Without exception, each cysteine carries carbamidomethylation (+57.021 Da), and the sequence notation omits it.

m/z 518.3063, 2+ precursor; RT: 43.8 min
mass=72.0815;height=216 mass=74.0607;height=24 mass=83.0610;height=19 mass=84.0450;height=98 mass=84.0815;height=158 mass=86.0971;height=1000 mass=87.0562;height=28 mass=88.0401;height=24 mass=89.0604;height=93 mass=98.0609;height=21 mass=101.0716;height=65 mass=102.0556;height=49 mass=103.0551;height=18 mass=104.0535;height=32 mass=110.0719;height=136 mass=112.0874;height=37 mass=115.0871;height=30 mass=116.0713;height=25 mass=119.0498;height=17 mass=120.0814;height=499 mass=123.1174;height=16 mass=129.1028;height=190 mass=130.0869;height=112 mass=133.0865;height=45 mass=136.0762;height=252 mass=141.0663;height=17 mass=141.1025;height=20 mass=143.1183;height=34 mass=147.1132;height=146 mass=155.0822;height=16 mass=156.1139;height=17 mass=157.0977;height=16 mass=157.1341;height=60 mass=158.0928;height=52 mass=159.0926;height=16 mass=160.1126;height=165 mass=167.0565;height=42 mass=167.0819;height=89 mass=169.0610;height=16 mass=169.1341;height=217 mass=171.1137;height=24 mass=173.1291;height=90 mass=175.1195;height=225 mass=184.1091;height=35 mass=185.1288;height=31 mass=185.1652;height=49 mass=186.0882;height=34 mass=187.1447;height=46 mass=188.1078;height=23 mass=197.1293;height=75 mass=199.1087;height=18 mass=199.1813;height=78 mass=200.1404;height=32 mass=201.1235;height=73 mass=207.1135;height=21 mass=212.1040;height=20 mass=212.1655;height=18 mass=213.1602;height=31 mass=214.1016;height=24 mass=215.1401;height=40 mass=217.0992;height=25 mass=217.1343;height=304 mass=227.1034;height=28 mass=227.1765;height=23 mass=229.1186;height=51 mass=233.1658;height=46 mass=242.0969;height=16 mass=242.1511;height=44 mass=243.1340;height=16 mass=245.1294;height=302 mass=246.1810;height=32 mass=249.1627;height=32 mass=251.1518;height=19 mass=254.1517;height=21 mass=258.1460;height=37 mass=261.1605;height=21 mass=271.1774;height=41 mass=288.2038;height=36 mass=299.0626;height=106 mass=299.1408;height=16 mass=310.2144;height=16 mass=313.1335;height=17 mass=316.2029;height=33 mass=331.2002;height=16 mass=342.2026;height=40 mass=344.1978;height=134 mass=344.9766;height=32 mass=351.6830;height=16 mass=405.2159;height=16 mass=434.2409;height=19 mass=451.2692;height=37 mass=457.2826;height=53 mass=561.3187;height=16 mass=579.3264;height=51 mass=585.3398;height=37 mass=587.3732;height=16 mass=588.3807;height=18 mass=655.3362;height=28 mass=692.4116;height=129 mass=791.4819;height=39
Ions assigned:
| m/z | ion |
|---|---|
| 147.1132 | y1 +K |
| 579.3264 | y4 +FRE |
| 692.4116 | y5 +I |
| 791.4819 | y6 +V |
| 245.1294 | b2 +FP |
| 344.1978 | b3 +V |
| 457.2826 | b4 +I |
| 129.1028 | y1-H2O |
| 130.0869 | y1-NH3 |
| 258.1460 | y2-H2O |
| 561.3187 | y4-H2O |
| 217.1343 | a2 |
| 316.2029 | a3 |
| 169.1341 | int. PV-CO |
| 185.1652 | int. VI-CO |
| 197.1293 | int. PV |
| 213.1602 | int. VI |
| 233.1658 | int. IF-CO |
| 261.1605 | int. IF |
| 310.2144 | int. PVI |
| 72.0815 | imm(V) |
| 84.0450 | imm(E-H2O) |
| 84.0815 | imm(K-NH3) |
| 86.0971 | imm(L/I) |
| 102.0556 | imm(E) |
| 112.0874 | imm(R-NH3) |
| 120.0814 | imm(F) |
ID: FPVIFREK
Estimated probability: 90%
Modified residues: none; Formula: C51H78N12O11; Explained intensity: 57%; Bonds covered: 4 of 7; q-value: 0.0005; Protein match: Protein enabled homolog (ENAH, A0A286XHA6); Protein positions: 2-9; Species: Cavia porcellus; Neutral mass: 1034.598 Da; Order not fixed by the main ion series: F1-P2, F5-E7

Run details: Species in the dataset: Rattus norvegicus and Cavia porcellus. The proteins were cleaved with trypsin. Spectra were acquired by HCD fragmentation; the instrument was Q Exactive.